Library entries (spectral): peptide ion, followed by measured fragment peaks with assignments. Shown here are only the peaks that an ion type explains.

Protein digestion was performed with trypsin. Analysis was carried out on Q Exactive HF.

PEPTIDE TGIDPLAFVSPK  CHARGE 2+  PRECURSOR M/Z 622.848
86.10, 100 = Imm-L/I; 120.08, 12 = Imm-F; 129.10, 15 = y1-H2O
130.09, 5 = y1-NH3; 131.08, 5 = a2; 143.12, 14 = internal GI-CO
147.11, 8 = y1; 159.08, 17 = b2; 171.11, 11 = internal GI
183.15, 8 = internal PL-CO; 211.14, 5 = internal PL; 229.12, 8 = internal ID
244.16, 14 = y2; 272.16, 6 = b3; 282.18, 7 = internal PLA
286.14, 6 = internal GID; 331.20, 15 = y3; 387.19, 7 = b4
397.21, 5 = internal DPLA; 429.25, 7 = internal PLAF; 429.76, 7 = y8^2
430.26, 7 = y4; 577.33, 7 = y5; 648.37, 10 = y6
858.51, 19 = y8; 973.54, 8 = y9
P(correct): 0.99

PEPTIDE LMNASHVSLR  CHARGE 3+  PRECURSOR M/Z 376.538
86.10, 100 = Imm-L/I; 104.05, 19 = Imm-M; 110.07, 17 = Imm-H
158.09, 8 = y1-NH3; 175.12, 24 = y1; 201.12, 4 = internal SL
217.14, 15 = a2; 225.10, 4 = internal SH; 246.09, 4 = internal MN
306.19, 6 = y5^2; 349.70, 5 = y6^2; 474.30, 14 = y4
611.36, 7 = y5; 698.40, 8 = y6; 769.43, 5 = y7
P(correct): 0.99

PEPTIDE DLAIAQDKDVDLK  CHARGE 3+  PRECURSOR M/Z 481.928
101.07, 9 = Imm-Q; 129.10, 46 = y1-H2O; 130.09, 23 = y1-NH3
147.11, 38 = y1; 201.12, 100 = a2; 229.12, 20 = b2
260.20, 29 = y2; 300.15, 7 = b3; 832.44, 6 = y7
1031.54, 7 = y9
P(correct): 0.99

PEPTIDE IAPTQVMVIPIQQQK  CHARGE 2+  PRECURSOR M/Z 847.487
129.10, 24 = y1-H2O; 130.09, 7 = y1-NH3; 147.11, 15 = y1
309.16, 32 = internal PTQ-H2O; 327.17, 37 = internal PTQ; 339.20, 9 = internal PIQ
385.22, 9 = y3-H2O; 426.23, 23 = internal PTQV; 467.26, 12 = internal PIQQ
514.26, 12 = y4-NH3; 531.29, 13 = y4; 557.28, 11 = internal PTQVM
595.32, 8 = internal PIQQQ; 656.34, 11 = internal PTQVMV; 724.39, 11 = y6-NH3
741.42, 100 = y6; 854.51, 25 = y7; 953.58, 13 = y8
1084.62, 20 = y9; 1183.68, 10 = y10
P(correct): 0.99